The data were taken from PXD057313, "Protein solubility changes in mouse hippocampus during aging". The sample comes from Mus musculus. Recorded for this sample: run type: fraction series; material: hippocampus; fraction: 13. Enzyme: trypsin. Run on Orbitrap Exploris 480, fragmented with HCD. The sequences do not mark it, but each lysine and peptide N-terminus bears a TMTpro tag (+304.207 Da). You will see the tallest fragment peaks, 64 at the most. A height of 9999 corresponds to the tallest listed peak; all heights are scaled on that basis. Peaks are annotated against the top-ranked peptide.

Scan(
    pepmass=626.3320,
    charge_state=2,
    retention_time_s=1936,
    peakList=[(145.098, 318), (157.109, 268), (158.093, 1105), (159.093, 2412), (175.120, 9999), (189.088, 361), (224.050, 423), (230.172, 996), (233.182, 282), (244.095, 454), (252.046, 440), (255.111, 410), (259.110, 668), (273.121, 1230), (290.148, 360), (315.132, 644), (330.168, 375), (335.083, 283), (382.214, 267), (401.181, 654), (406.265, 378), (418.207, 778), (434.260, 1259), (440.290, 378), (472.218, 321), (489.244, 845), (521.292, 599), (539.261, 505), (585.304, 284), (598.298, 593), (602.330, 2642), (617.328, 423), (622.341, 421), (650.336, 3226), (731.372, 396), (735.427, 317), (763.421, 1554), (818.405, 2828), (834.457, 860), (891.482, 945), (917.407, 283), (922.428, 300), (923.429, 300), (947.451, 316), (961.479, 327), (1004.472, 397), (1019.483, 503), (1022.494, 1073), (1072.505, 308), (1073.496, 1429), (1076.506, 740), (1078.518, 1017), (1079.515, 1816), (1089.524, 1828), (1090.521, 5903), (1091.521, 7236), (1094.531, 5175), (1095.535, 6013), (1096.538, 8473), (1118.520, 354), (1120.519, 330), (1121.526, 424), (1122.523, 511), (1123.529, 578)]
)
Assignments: y1 175.120, y2 290.148, y4 418.207, y5 489.244, y6 602.330, y7 731.372, y8 818.405, b1 434.260, b2 521.292, b3 650.336, b4 763.421, b5 834.457, b6 891.482, y1-H2O 157.109, y1-NH3 158.093, y2-NH3 273.121, y4-NH3 401.181, y5-NH3 472.218, y6-NH3 585.304, a1 406.265, a3 622.341, a4 735.427, parent-H2O 2+ 617.328, int. GAD 244.095, int. AGAD 315.132, int. SEL 330.168
Best candidate: ESELAGADR (confidence 0.99)
Mods: only the fixed ones
Calculated mass: 1250.6427 Da
Matched intensity: 38%
Neutral mass: 1250.649 Da
Order not shown by the fragments: none